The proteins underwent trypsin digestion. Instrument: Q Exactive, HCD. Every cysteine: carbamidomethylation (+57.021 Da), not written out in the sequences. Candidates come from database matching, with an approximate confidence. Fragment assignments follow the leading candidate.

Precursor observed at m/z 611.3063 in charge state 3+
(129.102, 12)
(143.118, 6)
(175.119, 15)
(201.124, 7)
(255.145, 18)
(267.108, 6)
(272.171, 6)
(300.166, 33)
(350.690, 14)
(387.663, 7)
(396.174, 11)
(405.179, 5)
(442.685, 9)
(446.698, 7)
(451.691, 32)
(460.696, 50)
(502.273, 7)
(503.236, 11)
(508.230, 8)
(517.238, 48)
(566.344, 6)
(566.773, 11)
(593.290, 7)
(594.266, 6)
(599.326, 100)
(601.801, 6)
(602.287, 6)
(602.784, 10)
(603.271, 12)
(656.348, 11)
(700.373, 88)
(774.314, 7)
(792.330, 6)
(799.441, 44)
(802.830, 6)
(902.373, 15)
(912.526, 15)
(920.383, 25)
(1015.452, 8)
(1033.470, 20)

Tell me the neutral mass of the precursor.
Evaluating 3 × (m/z − 1.00728) gives 1830.897 Da.

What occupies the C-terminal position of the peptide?
The residue is arginine (R).

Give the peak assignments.
175.119 y1 +R; 502.273 y4 +QQA; 599.326 y5 +P; 300.166 y5++; 700.373 y6 +T; 350.690 y6++; 799.441 y7 +V; 912.526 y8 +L; 267.108 b2 +EH; 792.330 b7; 920.383 b8 +Q; 460.696 b8++; 1033.470 b9 +L; 517.238 b9++; 566.773 b10++ +V; 774.314 b7-H2O; 387.663 b7-H2O++; 902.373 b8-H2O; 451.691 b8-H2O++; 1015.452 b9-H2O; 508.230 b9-H2O++; 201.124 int(VT)

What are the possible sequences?
1. EHTHGETQLVTPQQAR: high

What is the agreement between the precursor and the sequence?
-0.1 ppm, based on a calculated m/z of 611.3064.

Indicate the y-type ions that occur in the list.
y1, y4, y5, y6, y7 and y8.

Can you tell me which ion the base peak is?
Assignment for m/z 599.326: y5, i.e. the last 5 residues (PQQAR), charge 1+.